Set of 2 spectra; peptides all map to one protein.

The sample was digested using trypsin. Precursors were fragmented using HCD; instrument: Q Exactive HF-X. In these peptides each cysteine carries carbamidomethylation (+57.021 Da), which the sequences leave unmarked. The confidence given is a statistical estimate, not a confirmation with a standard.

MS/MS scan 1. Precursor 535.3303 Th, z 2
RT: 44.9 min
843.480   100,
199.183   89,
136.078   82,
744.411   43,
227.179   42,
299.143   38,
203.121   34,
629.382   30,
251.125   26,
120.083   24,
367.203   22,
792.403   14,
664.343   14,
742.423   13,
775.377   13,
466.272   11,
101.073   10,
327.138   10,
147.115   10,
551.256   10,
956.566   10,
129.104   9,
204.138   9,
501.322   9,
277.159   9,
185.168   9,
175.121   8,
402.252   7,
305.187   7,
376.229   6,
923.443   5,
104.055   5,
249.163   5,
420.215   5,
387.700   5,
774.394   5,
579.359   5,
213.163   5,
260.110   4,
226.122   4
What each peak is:
843.48: y7
199.18: a2
744.41: y6
227.18: b2
629.38: y5
101.07: imm Q
956.57: y8
501.32: y4
185.17: int IV-CO
175.12: y1
402.25: y3
213.16: int IV
Proposed peptide: IIVDQVNLR, probability 99%
Probably mixed in: FMQLMDSAK/2 at m/z 535.76, with y1 147.12, y3 305.19, y4 420.22, y5 551.26, y6 664.34, y7 792.40, y8 923.44

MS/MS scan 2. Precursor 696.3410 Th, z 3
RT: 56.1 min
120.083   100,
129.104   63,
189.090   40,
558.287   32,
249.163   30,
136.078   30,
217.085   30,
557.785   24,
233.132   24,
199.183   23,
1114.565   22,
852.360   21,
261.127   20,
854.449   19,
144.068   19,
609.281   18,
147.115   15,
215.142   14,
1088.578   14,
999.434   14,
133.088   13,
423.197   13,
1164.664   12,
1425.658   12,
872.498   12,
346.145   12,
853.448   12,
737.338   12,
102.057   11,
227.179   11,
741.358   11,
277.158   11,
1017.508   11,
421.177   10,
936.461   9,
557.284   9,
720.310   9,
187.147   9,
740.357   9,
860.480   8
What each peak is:
120.08: imm F
129.10: y1-H2O
189.09: a2
217.09: b2
852.36: y6
609.28: y4
147.12: y1
1088.58: b10
999.43: y7
423.20: y3
1425.66: y11
872.50: b8
346.15: b3-H2O
737.34: y5
102.06: imm E
421.18: b4
720.31: y5-NH3
Proposed peptide: DTFGLKPISEFDQWM[+15.9949]EK, probability 99%

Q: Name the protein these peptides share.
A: Ethanolamine ammonia-lyase large subunit (eutB, A0A1D2LK93, Brochothrix thermosphacta).

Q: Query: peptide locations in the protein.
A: IIVDQVNLR (75-83), DTFGLKPISEFDQWMEK (417-433).

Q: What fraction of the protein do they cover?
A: Out of 454 residues, 26; that is 6%.